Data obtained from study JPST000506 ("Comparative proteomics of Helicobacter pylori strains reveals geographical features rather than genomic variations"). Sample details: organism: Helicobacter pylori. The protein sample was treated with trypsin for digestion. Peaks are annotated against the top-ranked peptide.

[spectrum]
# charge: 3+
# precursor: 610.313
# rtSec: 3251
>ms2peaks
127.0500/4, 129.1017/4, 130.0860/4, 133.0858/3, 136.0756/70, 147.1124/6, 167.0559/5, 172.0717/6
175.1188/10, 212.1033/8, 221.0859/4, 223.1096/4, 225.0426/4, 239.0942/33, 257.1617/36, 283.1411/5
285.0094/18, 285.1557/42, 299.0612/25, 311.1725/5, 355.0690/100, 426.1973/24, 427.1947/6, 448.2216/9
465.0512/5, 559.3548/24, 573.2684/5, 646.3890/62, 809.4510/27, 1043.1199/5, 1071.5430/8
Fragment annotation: 175.1188 y1, 559.3548 y5, 646.3890 y6, 809.4510 y7, 1071.5430 y9, 172.0717 b1, 285.1557 b2, 448.2216 b3, 257.1617 a2, 212.1033 int. PN, 311.1725 int. PNV, 426.1973 int. PNVD, 573.2684 int. PNVDF, 136.0756 Imm-Y, 427.1947 int. PNVD isotope
Proposed sequence: (+57.02)-NLYPNVDFYSGTILR - fairly confident, 85%
Modified residues: carbamidomethylation on the N-terminus
Chemical formula: C84H125N21O25
Calculated mass: 1827.9155 Da
Cleavages seen: 8 of 14
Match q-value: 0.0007
From protein: Citrate synthase (gltA, P56062)
Residues: 366-380
Protein's organism: Helicobacter pylori
Measured neutral mass: 1827.917 Da